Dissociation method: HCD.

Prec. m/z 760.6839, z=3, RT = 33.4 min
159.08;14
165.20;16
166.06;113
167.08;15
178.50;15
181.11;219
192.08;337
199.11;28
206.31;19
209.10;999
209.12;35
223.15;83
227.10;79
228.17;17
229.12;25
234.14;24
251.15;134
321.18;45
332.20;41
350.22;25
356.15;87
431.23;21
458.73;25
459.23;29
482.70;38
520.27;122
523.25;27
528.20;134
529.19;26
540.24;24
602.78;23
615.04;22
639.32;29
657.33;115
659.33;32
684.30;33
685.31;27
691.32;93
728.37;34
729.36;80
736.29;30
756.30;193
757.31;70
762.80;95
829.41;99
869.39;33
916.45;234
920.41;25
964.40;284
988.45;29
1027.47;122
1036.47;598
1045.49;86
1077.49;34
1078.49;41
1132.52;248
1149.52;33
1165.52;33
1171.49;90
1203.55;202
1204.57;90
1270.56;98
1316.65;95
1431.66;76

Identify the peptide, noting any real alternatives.
AHPEEGDLDLASESTAHAQSSK
Confidence: confident, 99%
Close rivals: nothing close

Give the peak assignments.
159.08 int(AS)
181.11 a2
199.11 int(PE-CO)
209.10 b2
227.10 int(PE)
229.12 int(DL)
234.14 y2
321.18 y3
356.15 int(PEE)
431.23 y4-H2O
458.73 y9²⁺
482.70 b9²⁺
520.27 y5
523.25 y10²⁺
528.20 int(PEEGD)
639.32 y6-H2O
657.33 y6
691.32 y20³⁺
728.37 y7
736.29 b7
829.41 y8
916.45 y9
964.40 b9
1027.47 y10-H2O
1036.47 y20²⁺
1045.49 y10
1077.49 b10
1078.49 b10+i
1132.52 y11
1203.55 y12
1316.65 y13
1431.66 y14